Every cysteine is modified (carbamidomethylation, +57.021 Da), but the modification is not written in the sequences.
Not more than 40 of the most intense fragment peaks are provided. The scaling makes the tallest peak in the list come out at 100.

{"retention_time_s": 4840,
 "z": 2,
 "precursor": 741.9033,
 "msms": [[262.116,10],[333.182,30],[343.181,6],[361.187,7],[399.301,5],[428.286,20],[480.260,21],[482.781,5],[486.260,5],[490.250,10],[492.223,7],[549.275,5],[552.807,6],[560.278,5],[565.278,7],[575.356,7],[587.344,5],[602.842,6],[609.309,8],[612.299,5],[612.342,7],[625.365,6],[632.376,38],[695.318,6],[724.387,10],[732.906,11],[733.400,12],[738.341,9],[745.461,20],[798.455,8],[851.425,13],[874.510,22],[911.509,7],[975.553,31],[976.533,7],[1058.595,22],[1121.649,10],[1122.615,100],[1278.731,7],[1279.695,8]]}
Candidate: GFGVFTELGFPIAK
Estimated probability: 50%
Close rivals: GFGVFTEIGFPIAK (50%)
The sequence fits with Ile and with Leu.
Precursor neutral mass: 1481.792 Da
Peak assignments for the leading candidate: b3 (262.116), b4-H2O (343.181), b4 (361.187), y4 (428.286), b5-H2O (490.250), y10-H2O(2+) (552.807), y5 (575.356), y11-NH3(2+) (602.842), b6 (609.309), y6 (632.376), prec-H2O(2+) (732.906), prec-NH3(2+) (733.400), b7 (738.341), y7 (745.461), b8 (851.425), y8 (874.510), y9 (975.553), y10 (1122.615), y12 (1278.731)

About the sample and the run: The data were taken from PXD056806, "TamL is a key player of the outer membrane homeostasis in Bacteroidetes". Organism: Flavobacterium johnsoniae. Sample conditions: medium: CYE medium. The protease used was trypsin. Instrument of acquisition: timsTOF Pro.